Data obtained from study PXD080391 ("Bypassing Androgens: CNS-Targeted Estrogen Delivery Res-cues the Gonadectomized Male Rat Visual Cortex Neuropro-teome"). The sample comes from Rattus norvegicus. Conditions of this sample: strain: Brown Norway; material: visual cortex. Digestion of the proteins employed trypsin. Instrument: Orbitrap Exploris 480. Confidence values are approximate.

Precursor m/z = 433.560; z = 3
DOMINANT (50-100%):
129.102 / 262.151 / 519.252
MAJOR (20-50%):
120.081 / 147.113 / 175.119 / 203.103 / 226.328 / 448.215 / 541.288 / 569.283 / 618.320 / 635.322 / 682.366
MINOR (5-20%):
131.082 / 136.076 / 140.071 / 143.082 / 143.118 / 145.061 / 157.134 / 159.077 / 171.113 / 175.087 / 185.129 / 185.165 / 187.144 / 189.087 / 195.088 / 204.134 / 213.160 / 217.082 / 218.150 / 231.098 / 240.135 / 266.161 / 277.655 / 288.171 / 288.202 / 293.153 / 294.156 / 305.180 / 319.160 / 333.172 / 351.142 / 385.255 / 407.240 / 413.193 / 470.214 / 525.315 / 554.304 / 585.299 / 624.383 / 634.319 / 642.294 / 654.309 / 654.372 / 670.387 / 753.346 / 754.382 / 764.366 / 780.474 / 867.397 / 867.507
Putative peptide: GSESASGVVGHLAK
How sure: highly likely, 90%
Modified residues: none
Chemical formula: C54H91N17O20
Calculated monoisotopic mass: 1297.6626 Da
Intensity explained: 13%
Cleavages seen: 7 of 13
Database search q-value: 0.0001
Protein match: Receptor-type tyrosine-protein phosphatase-like N (Ptprn, Q63259)
Residues: 227-240
Species: Rattus norvegicus
Peak assignments:
129.10,y1-18
145.06,b2
147.11,y1
218.15,y2
525.32,y5
624.38,y6
780.47,y8
867.51,y9